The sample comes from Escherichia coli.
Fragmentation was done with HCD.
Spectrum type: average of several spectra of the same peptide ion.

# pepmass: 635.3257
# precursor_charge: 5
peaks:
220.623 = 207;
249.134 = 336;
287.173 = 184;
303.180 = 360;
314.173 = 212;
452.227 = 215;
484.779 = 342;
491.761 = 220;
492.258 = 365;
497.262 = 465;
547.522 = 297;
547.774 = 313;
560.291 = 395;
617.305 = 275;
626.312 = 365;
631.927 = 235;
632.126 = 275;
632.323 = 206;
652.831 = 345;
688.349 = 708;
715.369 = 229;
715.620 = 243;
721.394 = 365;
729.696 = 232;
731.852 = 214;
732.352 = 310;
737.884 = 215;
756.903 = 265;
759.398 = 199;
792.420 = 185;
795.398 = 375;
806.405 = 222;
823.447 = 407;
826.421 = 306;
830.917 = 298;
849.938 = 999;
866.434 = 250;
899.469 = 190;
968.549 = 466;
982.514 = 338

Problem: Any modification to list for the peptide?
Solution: No reportable modification.

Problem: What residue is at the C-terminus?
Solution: R = arginine.

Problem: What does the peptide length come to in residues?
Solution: Peptide length = 33 residues.

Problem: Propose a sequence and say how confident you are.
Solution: SAGVHGLVKHPADATAADVAANHGVSLEGHAGR, probability 99%

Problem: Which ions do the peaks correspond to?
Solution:
mz,ion
220.623,y(4)++
249.134,y(5)++
303.180,y(3)
452.227,b(5)
484.779,b(10)-H2O++
491.761,y(10)++
492.258,y(15)+++
497.262,y(5)
560.291,y(11)++
617.305,y(12)++
631.927,parent-NH3^5
632.126,parent-NH3^5 M+1
632.323,parent-NH3^5 M+2
652.831,y(13)++
688.349,y(14)++
729.696,y(23)+++
737.884,y(15)++
756.903,b(16)++
792.420,b(17)++
795.398,y(16)++
826.421,y(8)
830.917,y(17)++
849.938,b(18)++
866.434,y(18)++
899.469,b(19)++
968.549,b(10)-H2O
982.514,y(10)

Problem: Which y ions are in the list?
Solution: y3, y4, y5, y8, y10, y11, y12, y13, y14, y15, y16, y17, y18 and y23.